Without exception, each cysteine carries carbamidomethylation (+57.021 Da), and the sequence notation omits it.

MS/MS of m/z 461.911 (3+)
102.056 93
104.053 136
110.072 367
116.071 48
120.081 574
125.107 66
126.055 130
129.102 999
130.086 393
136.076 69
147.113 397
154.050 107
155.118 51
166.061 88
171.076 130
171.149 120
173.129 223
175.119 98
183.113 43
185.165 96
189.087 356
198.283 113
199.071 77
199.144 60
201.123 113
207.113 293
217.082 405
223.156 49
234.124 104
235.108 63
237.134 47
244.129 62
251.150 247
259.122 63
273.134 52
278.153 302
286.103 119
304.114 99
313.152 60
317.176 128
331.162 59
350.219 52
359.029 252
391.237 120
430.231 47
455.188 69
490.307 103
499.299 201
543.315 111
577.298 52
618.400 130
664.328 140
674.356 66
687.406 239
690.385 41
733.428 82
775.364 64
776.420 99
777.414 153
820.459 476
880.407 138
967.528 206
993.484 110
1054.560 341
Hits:
* LSESFSDKVIMK (0.99)
Modifications: none
Chemical formula: C61H102N14O20S
Theoretical neutral mass: 1382.7116 Da
Explained intensity: 50%
Cleavages seen: 10 of 11
Precursor neutral mass: 1382.711 Da
Order taken from the database: L1-S2
Peak annotations:
102.056,immonium E
104.053,immonium M
120.081,immonium F
129.102,y1-H2O+
130.086,y1-NH3+
147.113,y1+
173.129,a2+
183.113,b2-H2O+
201.123,b2+
278.153,y2+
286.103,int. SES-H2O
304.114,int. SES
313.152,int. SDK-H2O
331.162,int. SDK
391.237,y3+
430.231,int. SDKV
490.307,y4+
618.400,y5+
733.428,y6+
820.459,y7+
967.528,y8+
993.484,b9+
1054.560,y9+

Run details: Biological source: Schistosoma mansoni. Experimental condition: material: esophageal fragment; time: adult, 45 days after mouse infection. Proteolytic enzyme: trypsin.